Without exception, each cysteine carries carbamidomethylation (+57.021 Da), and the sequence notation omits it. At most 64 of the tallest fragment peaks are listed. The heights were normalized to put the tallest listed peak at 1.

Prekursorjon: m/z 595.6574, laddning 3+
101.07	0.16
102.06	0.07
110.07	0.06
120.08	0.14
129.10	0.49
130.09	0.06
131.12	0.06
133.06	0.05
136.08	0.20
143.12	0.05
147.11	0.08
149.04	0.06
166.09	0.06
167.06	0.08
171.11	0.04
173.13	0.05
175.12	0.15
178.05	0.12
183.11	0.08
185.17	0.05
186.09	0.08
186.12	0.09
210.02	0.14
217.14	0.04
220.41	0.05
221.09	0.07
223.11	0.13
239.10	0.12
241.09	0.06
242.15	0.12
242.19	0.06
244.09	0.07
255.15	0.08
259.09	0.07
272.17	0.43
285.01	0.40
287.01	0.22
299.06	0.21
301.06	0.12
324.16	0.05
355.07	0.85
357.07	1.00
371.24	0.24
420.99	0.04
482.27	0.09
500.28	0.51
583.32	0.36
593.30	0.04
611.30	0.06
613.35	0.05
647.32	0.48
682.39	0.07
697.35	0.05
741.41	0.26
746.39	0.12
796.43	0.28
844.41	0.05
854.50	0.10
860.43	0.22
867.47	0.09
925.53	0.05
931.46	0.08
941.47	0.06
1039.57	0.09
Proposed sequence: LKEELQLANVM[Oxidation]EVPR, 0.99
Calculated monoisotopic mass: 1783.9502 Da
Bonds covered: 11 of 14
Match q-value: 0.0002
Measured neutral mass: 1783.950 Da
Labelled peaks:
immonium Q 101.07
immonium E 102.06
y_1 175.12
y_3(2+) 186.12
b_2 242.19
y_2-NH3 255.15
y_2 272.17
y_5(2+) 324.16
y_3 371.24
b_4-H2O 482.27
b_4 500.28
y_5-CH4SO 583.32
b_5 613.35
y_5 647.32
y_6-CH4SO 682.39
b_6 741.41
y_6 746.39
y_7-CH4SO 796.43
b_7 854.50
y_7 860.43
y_8-CH4SO 867.47
b_8 925.53
y_8 931.46
b_9 1039.57

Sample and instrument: Proteolysis: trypsin. The measurements were made on Orbitrap Fusion. Fragment peaks have been charge-reduced to 1+ wherever their charge could be determined.